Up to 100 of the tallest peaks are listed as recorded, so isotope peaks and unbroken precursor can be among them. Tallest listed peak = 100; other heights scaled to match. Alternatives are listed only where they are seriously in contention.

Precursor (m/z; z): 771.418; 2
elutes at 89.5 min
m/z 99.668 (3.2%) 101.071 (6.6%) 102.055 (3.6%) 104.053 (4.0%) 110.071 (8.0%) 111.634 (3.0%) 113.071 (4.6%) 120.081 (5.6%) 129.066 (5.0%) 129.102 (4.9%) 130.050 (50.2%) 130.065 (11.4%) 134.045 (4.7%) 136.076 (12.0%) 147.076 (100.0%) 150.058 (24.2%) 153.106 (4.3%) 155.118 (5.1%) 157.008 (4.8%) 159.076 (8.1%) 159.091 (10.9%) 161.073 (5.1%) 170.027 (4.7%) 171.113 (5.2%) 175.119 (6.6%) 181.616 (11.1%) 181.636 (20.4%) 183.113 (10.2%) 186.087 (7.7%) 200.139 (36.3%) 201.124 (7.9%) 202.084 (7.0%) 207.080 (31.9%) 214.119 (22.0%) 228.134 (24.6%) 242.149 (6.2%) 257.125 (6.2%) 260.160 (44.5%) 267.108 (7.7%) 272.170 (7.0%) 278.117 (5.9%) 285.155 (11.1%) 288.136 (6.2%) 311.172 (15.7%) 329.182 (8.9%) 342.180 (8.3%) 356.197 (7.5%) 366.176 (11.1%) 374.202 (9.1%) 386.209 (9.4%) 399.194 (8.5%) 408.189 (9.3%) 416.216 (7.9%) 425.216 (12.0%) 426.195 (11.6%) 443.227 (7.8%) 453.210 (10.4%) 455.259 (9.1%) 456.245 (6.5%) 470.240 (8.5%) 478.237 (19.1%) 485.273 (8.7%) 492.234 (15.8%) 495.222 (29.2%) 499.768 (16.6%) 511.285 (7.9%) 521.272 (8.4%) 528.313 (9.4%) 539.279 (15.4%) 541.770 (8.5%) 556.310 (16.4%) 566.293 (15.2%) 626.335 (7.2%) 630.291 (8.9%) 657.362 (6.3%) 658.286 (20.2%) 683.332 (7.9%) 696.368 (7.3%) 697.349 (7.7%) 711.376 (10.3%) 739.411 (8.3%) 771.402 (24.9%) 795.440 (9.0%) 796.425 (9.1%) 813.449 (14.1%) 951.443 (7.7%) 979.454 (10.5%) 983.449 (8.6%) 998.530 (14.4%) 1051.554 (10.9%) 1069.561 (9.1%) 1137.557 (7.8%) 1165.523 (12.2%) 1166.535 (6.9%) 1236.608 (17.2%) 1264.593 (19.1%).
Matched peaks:
y(1)	147.076
y(1)-NH3	130.050
y(2)	260.160
int(GAV)	228.134
b(6)	556.310
b(4)-H2O	311.172
b(6)-NH3	539.279
b(11)	998.530
b(9)	813.449
b(5)-H2O	425.216
b(5)-NH3	426.195
int(GVQ)	285.155
b(12)-H2O	1051.554
a(6)	528.313
b(9)-NH3	796.425
y(3)	374.202
b(12)	1069.561
y(4)-H2O	455.259
b(9)-H2O	795.440
b(4)	329.182
int(GVQG)	342.180
int(SNLT)	416.216
b(5)	443.227
b(8)-NH3	697.349
b(8)-H2O	696.368
a(2)	101.071
y(4)-NH3	456.245
b(7)	657.362
int(QGA)	257.125
b(3)	242.149
b(2)	129.066
What it could be:
#1 AGISNLTGVQGAVNIQ - 0.99
Mods: none
Calculated monoisotopic mass: 1540.8209 Da
Backbone bonds with an ion: 12 of 15
Residues the ladder does not order: A1-G2, G8-V9, Q10-G11

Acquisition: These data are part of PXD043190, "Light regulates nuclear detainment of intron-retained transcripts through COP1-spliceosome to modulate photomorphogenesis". Taxonomy: Arabidopsis thaliana. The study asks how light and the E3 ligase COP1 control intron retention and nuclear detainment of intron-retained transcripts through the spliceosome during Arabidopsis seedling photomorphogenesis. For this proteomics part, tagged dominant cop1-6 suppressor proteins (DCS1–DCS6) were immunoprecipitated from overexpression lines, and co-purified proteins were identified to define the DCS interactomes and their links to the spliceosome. Conditions of this sample: genotype: DCS2 overexpression (YFP tag); treatment: immunoprecipitation bait DCS2 (YFP tag). The proteins had been digested by trypsin. Spectra were acquired by HCD fragmentation; the instrument was Orbitrap Fusion.